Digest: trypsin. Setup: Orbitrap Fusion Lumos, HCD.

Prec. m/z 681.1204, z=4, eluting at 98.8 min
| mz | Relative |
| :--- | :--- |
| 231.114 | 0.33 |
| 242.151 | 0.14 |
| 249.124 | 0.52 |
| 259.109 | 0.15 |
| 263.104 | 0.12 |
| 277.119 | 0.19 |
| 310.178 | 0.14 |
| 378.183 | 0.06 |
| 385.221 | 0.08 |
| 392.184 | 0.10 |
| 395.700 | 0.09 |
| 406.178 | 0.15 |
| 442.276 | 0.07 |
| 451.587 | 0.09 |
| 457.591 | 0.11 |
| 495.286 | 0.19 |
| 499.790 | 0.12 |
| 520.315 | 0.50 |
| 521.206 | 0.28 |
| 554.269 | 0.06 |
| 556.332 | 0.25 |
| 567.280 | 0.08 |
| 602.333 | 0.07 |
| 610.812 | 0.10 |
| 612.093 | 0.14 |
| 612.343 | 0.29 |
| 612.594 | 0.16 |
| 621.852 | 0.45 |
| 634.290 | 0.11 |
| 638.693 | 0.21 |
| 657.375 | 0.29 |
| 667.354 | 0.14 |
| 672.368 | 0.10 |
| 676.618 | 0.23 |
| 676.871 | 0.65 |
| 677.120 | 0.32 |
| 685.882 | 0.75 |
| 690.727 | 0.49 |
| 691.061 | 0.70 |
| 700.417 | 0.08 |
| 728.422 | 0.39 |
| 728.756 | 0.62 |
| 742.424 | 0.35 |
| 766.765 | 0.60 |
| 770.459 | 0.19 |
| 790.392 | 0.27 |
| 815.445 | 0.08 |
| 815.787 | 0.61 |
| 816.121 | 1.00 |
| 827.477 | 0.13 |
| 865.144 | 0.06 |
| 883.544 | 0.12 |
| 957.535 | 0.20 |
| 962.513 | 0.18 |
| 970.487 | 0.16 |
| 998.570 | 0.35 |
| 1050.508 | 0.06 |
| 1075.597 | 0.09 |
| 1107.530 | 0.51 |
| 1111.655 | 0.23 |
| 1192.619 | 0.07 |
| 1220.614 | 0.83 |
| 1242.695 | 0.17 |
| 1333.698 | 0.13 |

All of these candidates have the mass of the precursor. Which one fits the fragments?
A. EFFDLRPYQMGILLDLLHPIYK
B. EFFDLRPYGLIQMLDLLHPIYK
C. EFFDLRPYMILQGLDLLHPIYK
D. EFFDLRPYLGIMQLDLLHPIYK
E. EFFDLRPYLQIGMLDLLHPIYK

Answer: B
Count of matched b and y ions: 18 for A, 24 for B, 18 for C, 22 for D and 20 for E.

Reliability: very strong
What each peak is: 242.151 int IQ; 249.124 a2; 259.109 b2-H2O; 263.104 int FD; 277.119 b2; 310.178 y2; 385.221 int DLR; 395.700 b6-H2O(2+); 406.178 b3-H2O; 442.276 y7(2+); 457.591 y11(3+); 495.286 y12(3+); 499.790 y8(2+); 520.315 y4; 521.206 b4-H2O; 554.269 b9-H2O(2+); 556.332 y9(2+); 610.812 b10-H2O(2+); 612.093 y20(4+); 612.343 y20(4+) isotope; 612.594 y20(4+) 2nd isotope; 621.852 y10(2+); 634.290 b5-H2O; 638.693 y16(3+); 657.375 y5; 667.354 b11-H2O(2+); 676.618 precursor-H2O(4+); 676.871 precursor-H2O(4+) isotope; 677.120 precursor-H2O(4+) 2nd isotope; 685.882 y11(2+); 690.727 y17(3+); 691.061 y17(3+) isotope; 728.422 y18(3+); 728.756 y18(3+) isotope; 742.424 y12(2+); 766.765 y19(3+); 770.459 y6; 790.392 b6-H2O; 815.787 y20(3+); 816.121 y20(3+) isotope; 827.477 y14(2+); 883.544 y7; 957.535 y16(2+); 998.570 y8; 1050.508 b8-H2O; 1107.530 b9-H2O; 1111.655 y9; 1220.614 b10-H2O; 1242.695 y10; 1333.698 b11-H2O